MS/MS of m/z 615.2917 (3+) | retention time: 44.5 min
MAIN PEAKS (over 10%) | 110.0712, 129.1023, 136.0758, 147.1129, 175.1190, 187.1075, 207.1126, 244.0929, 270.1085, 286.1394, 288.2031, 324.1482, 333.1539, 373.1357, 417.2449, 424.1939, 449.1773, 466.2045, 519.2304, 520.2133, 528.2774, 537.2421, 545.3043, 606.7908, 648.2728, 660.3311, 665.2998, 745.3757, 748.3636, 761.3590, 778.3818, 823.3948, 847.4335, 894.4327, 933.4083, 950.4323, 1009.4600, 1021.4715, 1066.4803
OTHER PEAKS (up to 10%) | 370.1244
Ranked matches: {"[+42.0106]-QASHAQLGDAYDQEIR": "99%"}
Mods: acetylation on the N-terminus
Formula: C77H118N24O29
Calculated monoisotopic mass: 1842.8497 Da
Explained intensity: 84%
Cleavages seen: 12 of 15
Residues the ladder does not order: Q1-H4
Fragment assignments:
175.1190 y1
288.2031 y2
417.2449 y3
545.3043 y4
660.3311 y5
823.3948 y6
894.4327 y7
1009.4600 y8
1066.4803 y9
466.2045 b4
537.2421 b5
665.2998 b6
333.1539 b6²⁺
778.3818 b7
950.4323 b9
1021.4715 b10
528.2774 y4-NH3
449.1773 b4-NH3
519.2304 b5-H2O
520.2133 b5-NH3
648.2728 b6-NH3
324.1482 b6-H2O²⁺
761.3590 b7-NH3
933.4083 b9-NH3
244.0929 int. DQ
286.1394 int. LGD
373.1357 int. DQE
424.1939 int. SHAQ
110.0712 imm(H)
136.0758 imm(Y)

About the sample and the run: Sample origin: Homo sapiens. Proteolysis was carried out with trypsin. Fragmentation by HCD.